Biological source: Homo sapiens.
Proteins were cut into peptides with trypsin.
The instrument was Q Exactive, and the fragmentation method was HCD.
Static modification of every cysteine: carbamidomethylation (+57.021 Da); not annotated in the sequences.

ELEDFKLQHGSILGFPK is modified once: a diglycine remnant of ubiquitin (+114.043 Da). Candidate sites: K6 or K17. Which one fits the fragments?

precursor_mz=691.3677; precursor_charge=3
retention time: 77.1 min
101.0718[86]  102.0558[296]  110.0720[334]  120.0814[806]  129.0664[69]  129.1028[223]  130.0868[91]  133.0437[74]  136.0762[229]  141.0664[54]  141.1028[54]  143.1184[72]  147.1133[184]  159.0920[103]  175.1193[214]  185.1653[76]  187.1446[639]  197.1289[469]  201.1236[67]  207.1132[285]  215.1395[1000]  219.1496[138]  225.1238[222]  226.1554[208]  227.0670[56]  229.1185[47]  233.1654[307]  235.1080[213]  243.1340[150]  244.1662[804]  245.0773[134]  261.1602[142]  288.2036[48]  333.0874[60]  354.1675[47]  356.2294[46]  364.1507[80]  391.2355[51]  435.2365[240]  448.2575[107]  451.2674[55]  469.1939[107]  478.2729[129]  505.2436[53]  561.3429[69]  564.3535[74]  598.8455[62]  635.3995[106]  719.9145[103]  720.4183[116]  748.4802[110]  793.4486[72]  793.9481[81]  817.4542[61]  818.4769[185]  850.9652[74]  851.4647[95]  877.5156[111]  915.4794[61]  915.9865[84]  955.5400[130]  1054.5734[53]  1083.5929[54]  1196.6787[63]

When tested against y1 at 147.1133, y2 at 244.1662 and y8 at 818.4769, the placement at K6 holds and the placement at K17 does not. The modified residue is K6: ELEDFK(+114.04)LQHGSILGFPK.

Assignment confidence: 0.99
Peak assignments:
- 101.0718: imm Q
- 102.0558: a1
- 110.0720: imm H
- 120.0814: imm F
- 129.1028: y1-18
- 130.0868: y1-17
- 147.1133: y1
- 201.1236: internal SI
- 215.1395: a2
- 225.1238: b2-18
- 226.1554: y2-18
- 227.0670: internal ED-18
- 243.1340: b2
- 244.1662: y2
- 245.0773: internal ED
- 354.1675: b3-18
- 356.2294: internal K(+114.04)L
- 391.2355: y3
- 448.2575: y4
- 469.1939: b4-18
- 478.2729: y9^2
- 505.2436: internal DFK(+114.04)
- 561.3429: y5
- 598.8455: y11^2
- 719.9145: y12^2
- 720.4183: y12^2 13C
- 793.4486: y13^2
- 793.9481: y13^2 13C
- 818.4769: y8
- 850.9652: y14^2
- 851.4647: y14^2 13C
- 915.4794: y15^2
- 915.9865: y15^2 13C
- 955.5400: y9
- 1083.5929: y10
- 1196.6787: y11